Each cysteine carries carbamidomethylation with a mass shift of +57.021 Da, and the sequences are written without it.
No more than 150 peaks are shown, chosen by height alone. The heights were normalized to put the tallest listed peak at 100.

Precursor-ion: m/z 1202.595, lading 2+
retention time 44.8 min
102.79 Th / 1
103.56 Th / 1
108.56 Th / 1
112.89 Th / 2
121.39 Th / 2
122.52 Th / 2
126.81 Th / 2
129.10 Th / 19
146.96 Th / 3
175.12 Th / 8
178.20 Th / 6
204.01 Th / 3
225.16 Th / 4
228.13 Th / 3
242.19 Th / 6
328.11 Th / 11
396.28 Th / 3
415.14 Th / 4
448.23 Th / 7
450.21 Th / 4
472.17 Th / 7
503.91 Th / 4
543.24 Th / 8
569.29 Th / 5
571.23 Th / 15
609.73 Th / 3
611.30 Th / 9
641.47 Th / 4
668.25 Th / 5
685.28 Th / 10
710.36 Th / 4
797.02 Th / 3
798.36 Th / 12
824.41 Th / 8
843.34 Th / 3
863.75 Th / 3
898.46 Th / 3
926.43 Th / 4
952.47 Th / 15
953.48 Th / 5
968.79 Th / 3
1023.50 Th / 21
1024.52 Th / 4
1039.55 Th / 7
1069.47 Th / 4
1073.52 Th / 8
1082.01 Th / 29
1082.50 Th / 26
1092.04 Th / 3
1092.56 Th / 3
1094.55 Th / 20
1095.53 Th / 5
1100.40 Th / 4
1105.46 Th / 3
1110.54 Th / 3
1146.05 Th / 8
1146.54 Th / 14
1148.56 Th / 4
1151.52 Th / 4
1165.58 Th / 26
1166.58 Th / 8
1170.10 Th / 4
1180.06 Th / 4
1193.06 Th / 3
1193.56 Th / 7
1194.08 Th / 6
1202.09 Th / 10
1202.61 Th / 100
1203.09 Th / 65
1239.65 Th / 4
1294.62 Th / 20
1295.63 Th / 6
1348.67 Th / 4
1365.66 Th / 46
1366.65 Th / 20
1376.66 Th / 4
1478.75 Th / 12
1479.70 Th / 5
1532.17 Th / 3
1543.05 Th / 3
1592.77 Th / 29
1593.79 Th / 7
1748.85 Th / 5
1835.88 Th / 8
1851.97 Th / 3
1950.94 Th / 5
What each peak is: y1 +R at 175.12, y3 +CL at 448.23, y4 +Y at 611.30, y5 +V at 710.36, y6 +N at 824.41, y7 +Q at 952.47, y8 +A at 1023.50, y9 +A at 1094.55, y10 +A at 1165.58, y11 +E at 1294.62, y12 +A at 1365.66, y13 +I at 1478.75, y14 +N at 1592.77, y16 +GV at 1748.85, y17 +S at 1835.88, y18 +D at 1950.94, y20 2+ +PD at 1082.01, y21 2+ +K at 1146.05, b2 +LK at 242.19, b5 +PDD at 569.29, b10 at 1039.55, b12 +AE at 1239.65, y10-NH3 at 1148.56, y20-NH3 2+ at 1073.52, b2-NH3 at 225.16, b11-H2O at 1092.56, precursor-NH3 2+ at 1194.08, internal NI at 228.13, internal PDD at 328.11, internal PDDS at 415.14, internal PDDSG at 472.17, internal PDDSGV at 571.23, y7 iso1 at 953.48, y10 iso1 at 1166.58, y11 iso1 at 1295.63
Top hit: LKPDDSGVNIAEAAAQNVYCLR
Est. probability: 99%
Matched intensity: 48% | Neutral mass: 2403.175 Da

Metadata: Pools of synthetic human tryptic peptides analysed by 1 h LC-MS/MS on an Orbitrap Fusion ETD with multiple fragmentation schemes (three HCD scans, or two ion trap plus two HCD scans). Which fragmentation method? HCD. Source: synthetic peptides.